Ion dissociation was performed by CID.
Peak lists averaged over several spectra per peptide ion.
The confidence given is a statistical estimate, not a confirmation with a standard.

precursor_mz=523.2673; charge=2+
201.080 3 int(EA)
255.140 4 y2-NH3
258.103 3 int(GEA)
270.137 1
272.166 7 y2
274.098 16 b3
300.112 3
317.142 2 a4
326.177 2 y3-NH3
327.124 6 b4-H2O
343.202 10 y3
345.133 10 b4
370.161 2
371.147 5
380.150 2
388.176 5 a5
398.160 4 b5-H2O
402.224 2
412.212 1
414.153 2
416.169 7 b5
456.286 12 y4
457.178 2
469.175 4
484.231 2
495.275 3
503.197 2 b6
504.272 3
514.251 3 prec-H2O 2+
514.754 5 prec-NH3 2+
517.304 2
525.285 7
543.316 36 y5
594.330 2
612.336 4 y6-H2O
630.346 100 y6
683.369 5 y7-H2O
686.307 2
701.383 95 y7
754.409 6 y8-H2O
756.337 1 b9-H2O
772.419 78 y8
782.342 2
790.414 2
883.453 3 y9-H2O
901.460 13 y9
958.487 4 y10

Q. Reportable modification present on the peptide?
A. Modifications to report: none.

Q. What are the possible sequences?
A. SGEAASSLAPR, near certain, 99%

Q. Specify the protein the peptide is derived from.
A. Pyruvate, phosphate dikinase regulatory protein, chloroplastic (PDRP1, Q195N6), residues 59 to 69.

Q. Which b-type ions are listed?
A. b3, b4, b5 and b6.

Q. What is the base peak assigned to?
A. m/z 630.346 is due to y6, that is, the last 6 residues (SSLAPR), charge 1+.

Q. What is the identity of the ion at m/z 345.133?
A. m/z: 345.133 | Ion: b4 | Description: the first 4 residues (SGEA), charge 1+